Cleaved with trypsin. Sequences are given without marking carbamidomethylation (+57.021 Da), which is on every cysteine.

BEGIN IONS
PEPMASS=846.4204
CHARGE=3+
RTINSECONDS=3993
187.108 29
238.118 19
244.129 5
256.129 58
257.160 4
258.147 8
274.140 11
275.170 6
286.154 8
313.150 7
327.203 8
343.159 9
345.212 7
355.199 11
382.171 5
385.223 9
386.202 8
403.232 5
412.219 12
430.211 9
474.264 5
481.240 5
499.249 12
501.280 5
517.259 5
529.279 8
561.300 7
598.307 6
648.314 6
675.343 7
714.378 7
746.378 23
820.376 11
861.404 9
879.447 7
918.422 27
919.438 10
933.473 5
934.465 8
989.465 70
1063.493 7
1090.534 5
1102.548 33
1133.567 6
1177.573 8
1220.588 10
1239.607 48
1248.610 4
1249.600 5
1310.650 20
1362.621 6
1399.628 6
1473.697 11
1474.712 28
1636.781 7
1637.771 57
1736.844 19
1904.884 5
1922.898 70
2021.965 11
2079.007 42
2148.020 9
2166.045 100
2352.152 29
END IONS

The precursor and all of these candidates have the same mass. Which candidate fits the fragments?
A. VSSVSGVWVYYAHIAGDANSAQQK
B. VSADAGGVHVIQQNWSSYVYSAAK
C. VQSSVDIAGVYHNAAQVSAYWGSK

A, i.e. VSSVSGVWVYYAHIAGDANSAQQK. b and y ions with a match: 17 for A, 3 for B and 0 for C.

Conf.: almost certain, 99%
Assignments: b2 = 187.108, internal VSG = 244.129, b3-18 = 256.129, y2-18 = 257.160, y2-17 = 258.147, b3 = 274.140, y2 = 275.170, internal VW = 286.154, b4-18 = 355.199, internal VWV = 385.223, y3-17 = 386.202, y3 = 403.232, internal SGVW = 430.211, y4 = 474.264, b6-18 = 499.249, b6 = 517.259, y5 = 561.300, y6 = 675.343, y7 = 746.378, y8 = 861.404, y9 = 918.422, y10 = 989.465, y11 = 1102.548, y12 = 1239.607, y13 = 1310.650, y14 = 1473.697, y15 = 1636.781, y17-17 = 1904.884, y20-17 = 2148.020